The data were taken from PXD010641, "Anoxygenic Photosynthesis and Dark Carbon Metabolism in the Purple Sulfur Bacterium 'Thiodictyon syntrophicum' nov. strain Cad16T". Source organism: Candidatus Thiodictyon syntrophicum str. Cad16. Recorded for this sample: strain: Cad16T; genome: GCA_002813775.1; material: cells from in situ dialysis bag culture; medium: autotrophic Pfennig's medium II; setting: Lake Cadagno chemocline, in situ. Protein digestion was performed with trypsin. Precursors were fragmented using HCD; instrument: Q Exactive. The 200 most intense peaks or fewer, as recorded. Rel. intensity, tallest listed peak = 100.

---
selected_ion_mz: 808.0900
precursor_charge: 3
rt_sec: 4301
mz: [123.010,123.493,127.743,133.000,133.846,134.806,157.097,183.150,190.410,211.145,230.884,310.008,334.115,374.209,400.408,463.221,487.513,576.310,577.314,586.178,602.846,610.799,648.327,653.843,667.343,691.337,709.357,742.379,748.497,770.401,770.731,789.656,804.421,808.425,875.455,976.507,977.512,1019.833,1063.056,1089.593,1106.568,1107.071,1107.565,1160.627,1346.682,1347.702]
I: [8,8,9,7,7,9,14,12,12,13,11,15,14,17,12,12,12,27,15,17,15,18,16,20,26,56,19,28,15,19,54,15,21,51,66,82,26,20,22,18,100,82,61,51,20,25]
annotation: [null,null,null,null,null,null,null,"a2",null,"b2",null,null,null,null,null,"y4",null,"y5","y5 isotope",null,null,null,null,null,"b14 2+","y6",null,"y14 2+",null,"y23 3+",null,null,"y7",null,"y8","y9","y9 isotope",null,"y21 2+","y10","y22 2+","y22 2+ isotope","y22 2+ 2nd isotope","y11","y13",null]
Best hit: LPSGGSIVIDHGEALTAIDINSSR
Confidence: secure
Chemical formula: C103H172N30O37
Theoretical neutral mass: 2421.2500 Da
Error: -0.7 ppm
Intensity explained: 63%
Bond coverage: 13 of 23
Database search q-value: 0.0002
Protein match: Ribonuclease E (rne, A0A2K8UCW3)
Species: Candidatus Thiodictyon
Residues the ladder does not order: G4-D10, G12-E13, N21-R24